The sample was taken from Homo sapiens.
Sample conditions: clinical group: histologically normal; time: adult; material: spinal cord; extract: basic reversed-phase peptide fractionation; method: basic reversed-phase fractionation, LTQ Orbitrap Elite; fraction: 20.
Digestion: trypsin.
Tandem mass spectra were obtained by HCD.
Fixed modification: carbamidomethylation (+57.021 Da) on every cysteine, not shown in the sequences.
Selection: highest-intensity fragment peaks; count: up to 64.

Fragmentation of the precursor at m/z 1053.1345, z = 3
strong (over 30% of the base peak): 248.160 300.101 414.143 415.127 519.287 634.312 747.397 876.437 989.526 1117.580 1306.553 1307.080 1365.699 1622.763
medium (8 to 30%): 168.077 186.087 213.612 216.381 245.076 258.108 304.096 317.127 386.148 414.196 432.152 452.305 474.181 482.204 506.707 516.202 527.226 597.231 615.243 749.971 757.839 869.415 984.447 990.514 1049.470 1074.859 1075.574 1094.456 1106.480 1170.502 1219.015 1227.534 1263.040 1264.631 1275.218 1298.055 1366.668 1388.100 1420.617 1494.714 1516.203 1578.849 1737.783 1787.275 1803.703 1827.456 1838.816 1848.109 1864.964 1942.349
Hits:
  QGMDLSANQDEETDQETFQLEIDRDTK as its M+1 isotope [0.85]
  something unlisted [0.15]
Modifications: none
Elemental formula: C128H202N36O55S
Backbone bonds with an ion: 17 of 26
Protein match: Fascin (FSCN1, Q16658)
Protein positions: 277-303
Taxon: Homo sapiens
Observed mass: 3156.382 Da (M+1 peak)
Explained peaks:
- 168.077: b2-H2O
- 186.087: b2
- 245.076: int(DE)
- 248.160: y2
- 258.108: int(QE)
- 300.101: b3-NH3
- 304.096: int(GMD)
- 317.127: b3
- 414.143: b4-H2O
- 415.127: b4-NH3
- 432.152: b4
- 474.181: int(ETDQ)
- 519.287: y4
- 527.226: b5-H2O
- 615.243: b6-NH3
- 634.312: y5
- 747.397: y6
- 869.415: y14²⁺
- 876.437: y7
- 984.447: y16²⁺
- 989.526: y8
- 1106.480: y18²⁺
- 1117.580: y9
- 1219.015: y20-NH3²⁺
- 1227.534: y20²⁺
- 1264.631: y10
- 1298.055: y22-NH3²⁺
- 1365.699: y11
- 1420.617: y24²⁺
- 1494.714: y12